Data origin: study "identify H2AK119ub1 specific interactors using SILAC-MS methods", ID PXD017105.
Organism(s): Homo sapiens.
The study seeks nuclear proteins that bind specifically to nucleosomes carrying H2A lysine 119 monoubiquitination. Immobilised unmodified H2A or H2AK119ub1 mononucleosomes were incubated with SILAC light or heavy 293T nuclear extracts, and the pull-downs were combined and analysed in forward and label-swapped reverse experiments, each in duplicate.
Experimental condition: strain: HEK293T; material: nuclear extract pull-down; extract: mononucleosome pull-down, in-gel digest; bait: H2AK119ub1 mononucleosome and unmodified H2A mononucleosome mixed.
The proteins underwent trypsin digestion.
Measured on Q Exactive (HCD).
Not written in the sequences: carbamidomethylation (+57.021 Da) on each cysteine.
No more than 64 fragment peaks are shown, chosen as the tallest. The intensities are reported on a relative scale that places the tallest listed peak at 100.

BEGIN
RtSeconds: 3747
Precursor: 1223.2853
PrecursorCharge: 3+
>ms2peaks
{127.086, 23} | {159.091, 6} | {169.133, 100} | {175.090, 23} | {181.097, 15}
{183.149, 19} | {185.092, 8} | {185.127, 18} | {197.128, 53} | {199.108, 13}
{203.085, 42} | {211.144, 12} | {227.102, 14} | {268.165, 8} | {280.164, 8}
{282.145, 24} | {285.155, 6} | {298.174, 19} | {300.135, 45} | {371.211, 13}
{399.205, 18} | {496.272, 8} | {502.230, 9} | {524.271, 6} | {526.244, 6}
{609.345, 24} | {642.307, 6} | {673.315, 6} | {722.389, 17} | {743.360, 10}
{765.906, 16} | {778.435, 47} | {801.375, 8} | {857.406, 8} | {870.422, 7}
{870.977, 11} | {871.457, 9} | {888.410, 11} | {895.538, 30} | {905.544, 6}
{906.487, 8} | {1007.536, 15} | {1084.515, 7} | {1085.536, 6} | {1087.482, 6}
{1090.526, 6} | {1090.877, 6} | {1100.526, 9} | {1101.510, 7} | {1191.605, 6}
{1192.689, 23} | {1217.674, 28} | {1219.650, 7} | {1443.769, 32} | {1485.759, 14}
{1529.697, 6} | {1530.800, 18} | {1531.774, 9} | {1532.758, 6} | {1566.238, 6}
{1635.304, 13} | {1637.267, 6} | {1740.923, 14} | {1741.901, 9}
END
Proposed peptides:
1. AMPVPTTPEFQSPVTTDQPISPEPITQPSCIK[Label:13C(6)15N(2)]R[Label:13C(6)15N(4)]	highly likely
Molecular formula: C148[13C]12H257N35[15N]6O52S2
Calculated monoisotopic mass: 3666.8392 Da
Error: -1.4 ppm
Bond coverage: 13 of 32
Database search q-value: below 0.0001
Source protein: Mediator of DNA damage checkpoint protein 1 (MDC1, Q14676)
Residues: 1691-1723
Residues the ladder does not order: A1-M2, P5-T7, P8-S12, P13-Q18, P19-I20, P22-E23, P24-I25, P28-K32
Identified fragments:
int(PV-CO)	169.133
a2+	175.090
int(PT-H2O)	181.097
int(PI-CO)	183.149
int(SP)	185.092
y1+	185.127
int(PV)	197.128
int(PT)	199.108
b2+	203.085
int(PI)	211.144
int(PE)	227.102
int(VPT-H2O)	280.164
int(VPT)	298.174
b3+	300.135
a4+	371.211
b4+	399.205
int(PVPTT)	496.272
int(PEFQ)	502.230
int(PISPE)	524.271
y10++	609.345
int(PVTTDQ)	642.307
int(PTTPEF)	673.315
y12++	722.389
y13++	765.906
y6+	778.435
y15++	870.977
y7+	906.487
y8+	1007.536
y21++	1191.605
y10+	1217.674
y12+	1443.769
y26++	1485.759
y13+	1530.800
y29++	1635.304
y15+	1740.923